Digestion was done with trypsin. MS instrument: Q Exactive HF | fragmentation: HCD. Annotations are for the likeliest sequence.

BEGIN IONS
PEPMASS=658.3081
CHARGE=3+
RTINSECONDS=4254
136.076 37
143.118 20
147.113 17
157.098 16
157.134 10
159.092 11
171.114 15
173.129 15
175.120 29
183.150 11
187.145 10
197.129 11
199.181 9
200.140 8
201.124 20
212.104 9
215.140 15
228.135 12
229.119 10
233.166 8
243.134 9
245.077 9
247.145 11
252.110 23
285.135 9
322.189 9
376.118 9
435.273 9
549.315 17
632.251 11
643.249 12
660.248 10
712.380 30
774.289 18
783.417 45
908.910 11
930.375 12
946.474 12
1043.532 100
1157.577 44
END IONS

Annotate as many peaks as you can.
y1 175.120
y2 322.189
y3 435.273
y4 549.315
y5 712.380
y6 783.417
y7 946.474
y8 1043.532
y9 1157.577
y14^2+ 908.910
b2 157.098
b8 930.375
internal NL-28 200.140
internal NP 212.104
internal NL 228.135
internal DE 245.077
internal HN 252.110
internal FH 285.135
internal MDE 376.118
imm Y 136.076

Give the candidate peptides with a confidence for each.
GVMDEFHNPYAYNLFR
How sure: firm, 99%
Other contenders: -

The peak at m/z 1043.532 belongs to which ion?
The identity of the m/z 1043.532 peak is y8: the last 8 residues (PYAYNLFR), charge 1+.